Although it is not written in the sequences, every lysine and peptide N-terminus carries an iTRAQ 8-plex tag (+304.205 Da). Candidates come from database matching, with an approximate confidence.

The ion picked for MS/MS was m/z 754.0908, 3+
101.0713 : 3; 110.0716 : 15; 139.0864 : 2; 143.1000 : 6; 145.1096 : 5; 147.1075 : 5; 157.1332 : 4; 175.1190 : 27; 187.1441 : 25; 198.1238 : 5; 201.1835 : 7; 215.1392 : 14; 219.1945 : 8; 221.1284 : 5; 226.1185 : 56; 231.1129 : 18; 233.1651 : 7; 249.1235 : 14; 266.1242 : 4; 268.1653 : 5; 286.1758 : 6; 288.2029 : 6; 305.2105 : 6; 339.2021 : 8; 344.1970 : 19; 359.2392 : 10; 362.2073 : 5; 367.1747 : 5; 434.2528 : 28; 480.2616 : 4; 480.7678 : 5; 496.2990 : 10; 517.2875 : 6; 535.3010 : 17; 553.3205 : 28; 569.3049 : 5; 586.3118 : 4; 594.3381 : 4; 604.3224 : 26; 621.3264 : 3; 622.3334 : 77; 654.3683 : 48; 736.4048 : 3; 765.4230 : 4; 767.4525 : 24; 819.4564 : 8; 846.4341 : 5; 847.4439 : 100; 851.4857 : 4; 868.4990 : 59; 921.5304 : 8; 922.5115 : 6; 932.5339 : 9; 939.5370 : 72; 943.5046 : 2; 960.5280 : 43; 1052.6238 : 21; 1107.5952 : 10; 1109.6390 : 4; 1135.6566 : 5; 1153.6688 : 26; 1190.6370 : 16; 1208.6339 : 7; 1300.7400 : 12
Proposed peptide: ETSPQLFTIATLTGHAIR
Match confidence: very strong, 99%
Other contenders: none close
Calculated monoisotopic mass: 2259.2530 Da
Explained intensity: 92%
Cleavages seen: 16 of 17
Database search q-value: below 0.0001
Precursor neutral mass: 2259.251 Da
Residues the ladder does not order: P4-Q5
Assignments: y1 = 175.1190; y2 = 288.2029; y3 = 359.2392; y4 = 496.2990; y5 = 553.3205; y6 = 654.3683; y7 = 767.4525; y8 = 868.4990; y9 = 939.5370; y10 = 1052.6238; y11 = 1153.6688; y12 = 1300.7400; b1 = 434.2528; b2 = 535.3010; b3 = 622.3334; b5 = 847.4439; b6 = 960.5280; b7 = 1107.5952; b8 = 1208.6339; y9-H2O = 921.5304; y9-NH3 = 922.5115; y11-H2O = 1135.6566; b2-H2O = 517.2875; b3-H2O = 604.3224; b6-NH3 = 943.5046; b8-H2O = 1190.6370; a3 = 594.3381; a5 = 819.4564; a6 = 932.5339; internal TI-CO = 187.1441; internal PQ-CO = 198.1238; internal TI = 215.1392; internal FT-CO = 221.1284; internal PQ = 226.1185; internal FT-H2O = 231.1129; internal FT = 249.1235; internal GHA = 266.1242; internal TIA-H2O = 268.1653; internal TIA = 286.1758; internal PQL = 339.2021; internal LFT-H2O = 344.1970; internal LFT = 362.2073; internal TGHA = 367.1747; immonium Q = 101.0713; immonium H = 110.0716; cleaved tag = 305.2105

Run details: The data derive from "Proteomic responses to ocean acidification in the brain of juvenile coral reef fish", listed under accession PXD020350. Sample from Acanthochromis polyacanthus. Conditions of this sample: material: whole brain; time: juvenile, 5 weeks old; extract: protein, tryptic peptides, SCX fractionated; mixed channels: control and elevated CO2 (short-term, long-term, inter-generational) for sensitive and tolerant parental phenotypes. Enzyme used for proteolysis: trypsin. Data were collected on Q Exactive HF.